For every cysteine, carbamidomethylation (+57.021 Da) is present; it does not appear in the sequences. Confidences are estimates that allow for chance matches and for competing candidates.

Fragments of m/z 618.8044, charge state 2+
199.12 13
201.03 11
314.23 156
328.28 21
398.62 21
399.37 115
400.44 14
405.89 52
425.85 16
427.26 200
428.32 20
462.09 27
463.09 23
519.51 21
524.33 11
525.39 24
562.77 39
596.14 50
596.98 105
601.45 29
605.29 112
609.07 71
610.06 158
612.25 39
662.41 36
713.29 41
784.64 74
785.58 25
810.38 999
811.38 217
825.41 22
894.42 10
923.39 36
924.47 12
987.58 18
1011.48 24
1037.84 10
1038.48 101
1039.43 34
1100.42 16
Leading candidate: VVDIPSYQCR
ID confidence: 0.98
Modifications: only the fixed ones
Elemental formula: C53H85N15O17S
Matched intensity: 72%
Measured neutral mass: 1235.594 Da
Matched peaks: 810.38 y6, 811.38 y6 iso1, 427.26 b4, 610.06 precursor-H2O++, 314.23 b3, 399.37 a4, 1038.48 y8, 405.89 y6++, 713.29 y5, 923.39 y7, 1039.43 y8 iso1, 428.32 b4 iso1, 199.12 b2, 924.47 y7 iso1, 524.33 b5

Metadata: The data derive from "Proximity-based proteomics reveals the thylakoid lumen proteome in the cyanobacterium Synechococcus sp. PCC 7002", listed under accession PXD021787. The study's record names Synechococcus sp. and Picosynechococcus sp. PCC 7002. APEX2 proximity labelling was used to map the thylakoid lumen proteome of the cyanobacterium Synechococcus sp. PCC 7002. Biotinylated proteins from cells expressing lumen-targeted PsbU-APEX2 were compared with those from cells expressing cytoplasmic GFP-APEX2 (two independent samples each) by label-free proteomics. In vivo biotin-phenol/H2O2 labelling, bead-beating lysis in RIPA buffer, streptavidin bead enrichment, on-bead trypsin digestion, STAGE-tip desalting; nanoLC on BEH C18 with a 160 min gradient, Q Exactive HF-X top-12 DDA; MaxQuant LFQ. Sample details: strain: PCC 7002; material: cells; medium: A+ medium, 37 °C, continuous light; treatment: biotin-phenol 2.5 mM 30 min then H2O2 10 mM 1 min (APEX2 labelling); extract: streptavidin enrichment of biotinylated proteins, on-bead trypsin digest. Enzyme used for proteolysis: trypsin. The experiment used Q Exactive HF-X as its mass spectrometer. The fragment scans are low resolution (about ±0.5 m/z).